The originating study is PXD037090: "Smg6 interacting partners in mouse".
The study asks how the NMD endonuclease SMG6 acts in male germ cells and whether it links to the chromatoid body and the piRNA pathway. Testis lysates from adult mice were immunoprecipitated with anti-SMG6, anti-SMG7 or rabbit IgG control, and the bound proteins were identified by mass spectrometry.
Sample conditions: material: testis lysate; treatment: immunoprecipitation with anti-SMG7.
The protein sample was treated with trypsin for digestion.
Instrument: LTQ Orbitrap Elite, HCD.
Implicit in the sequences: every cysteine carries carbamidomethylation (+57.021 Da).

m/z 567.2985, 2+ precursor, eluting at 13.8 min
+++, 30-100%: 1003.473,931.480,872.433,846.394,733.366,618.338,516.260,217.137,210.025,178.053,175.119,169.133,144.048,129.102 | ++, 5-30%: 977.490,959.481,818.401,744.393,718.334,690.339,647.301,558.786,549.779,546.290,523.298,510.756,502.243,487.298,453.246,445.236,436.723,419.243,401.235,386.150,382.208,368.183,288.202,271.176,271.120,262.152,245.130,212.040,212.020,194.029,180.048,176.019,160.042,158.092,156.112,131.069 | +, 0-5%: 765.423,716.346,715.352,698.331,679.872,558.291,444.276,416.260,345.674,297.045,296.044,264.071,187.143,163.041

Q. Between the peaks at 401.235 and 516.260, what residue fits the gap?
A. Delta = 115.025; match: aspartate (D) (residue mass 115.027).

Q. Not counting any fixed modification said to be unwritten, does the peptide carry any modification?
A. No reportable modification.

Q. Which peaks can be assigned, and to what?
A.
ion	m/z
y(1) +R	175.119
y(2) +L	288.202
y(3) +Q	416.260
y(4) +A	487.298
y(5) +M	618.338
y(6) +D	733.366
y(7)^2 +R	445.236
y(8)^2 +M	510.756
b(2) +LM	245.130
b(3) +R	401.235
b(4) +D	516.260
b(5) +M	647.301
b(6) +A	718.334
b(7) +Q	846.394
b(8) +L	959.481
y(1)-17	158.092
y(2)-17	271.176
y(6)-18	715.352
y(6)-17	716.346
y(7)-17	872.433
y(7)-17^2	436.723
y(8)-17	1003.473
y(8)-17^2	502.243
a(2)	217.137
a(6)	690.339
a(7)	818.401
a(8)	931.480
parent-18^2	558.291
parent-17^2	558.786

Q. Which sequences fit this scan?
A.
* LMRDMAQLR [99%]

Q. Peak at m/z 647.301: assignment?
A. Ion b(5) is the peak at m/z 647.301: the first 5 residues (LMRDM), charge 1+.

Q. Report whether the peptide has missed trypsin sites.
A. The sequence shows 1: after R3.

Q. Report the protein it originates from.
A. Nonsense-mediated mRNA decay factor SMG5 (Smg5, Q6ZPY2), residues 825 to 833.

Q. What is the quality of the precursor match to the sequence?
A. We calculate m/z 567.2995, so the error is -1.8 ppm.